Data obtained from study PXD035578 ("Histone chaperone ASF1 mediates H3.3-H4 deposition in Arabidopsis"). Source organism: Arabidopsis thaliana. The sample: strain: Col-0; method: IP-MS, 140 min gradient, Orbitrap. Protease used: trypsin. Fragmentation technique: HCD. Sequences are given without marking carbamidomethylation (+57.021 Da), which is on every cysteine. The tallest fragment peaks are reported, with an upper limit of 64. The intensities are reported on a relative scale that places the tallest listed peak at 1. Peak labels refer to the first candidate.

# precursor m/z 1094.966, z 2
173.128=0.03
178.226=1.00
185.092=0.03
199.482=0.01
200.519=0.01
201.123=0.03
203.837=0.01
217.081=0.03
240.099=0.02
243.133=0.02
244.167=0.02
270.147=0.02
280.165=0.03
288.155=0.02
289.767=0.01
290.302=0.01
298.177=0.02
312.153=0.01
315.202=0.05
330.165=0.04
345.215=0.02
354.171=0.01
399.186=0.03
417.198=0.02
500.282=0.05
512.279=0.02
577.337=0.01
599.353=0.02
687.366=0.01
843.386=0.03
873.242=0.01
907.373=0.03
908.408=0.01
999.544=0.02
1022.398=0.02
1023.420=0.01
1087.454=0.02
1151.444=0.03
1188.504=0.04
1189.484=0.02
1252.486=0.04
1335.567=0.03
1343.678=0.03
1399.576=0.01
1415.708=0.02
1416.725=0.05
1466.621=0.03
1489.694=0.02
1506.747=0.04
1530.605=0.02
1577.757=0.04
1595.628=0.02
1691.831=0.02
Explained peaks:
  244.17 y(2)+ +PK
  345.22 y(3)+ +T
  907.37 y(8)+
  1022.40 y(9)+ +D
  1151.44 y(10)+ +E
  1252.49 y(11)+ +T
  1399.58 y(12)+ +F
  1530.61 y(13)+ +M
  201.12 b(2)+ +SL
  288.16 b(3)+ +S
  417.20 b(4)+ +E
  843.39 y(8)-CH4SO+
  1087.45 y(10)-CH4SO+
  1188.50 y(11)-CH4SO+
  1335.57 y(12)-CH4SO+
  270.15 b(3)-H2O+
  399.19 b(4)-H2O+
  512.28 b(5)-H2O+
  173.13 a(2)+
Best candidate: SLSELEMFTEDGENM(ox)DTPK [secure]
Formula: C90H141N21O38S2
Share of listed intensity explained: 21%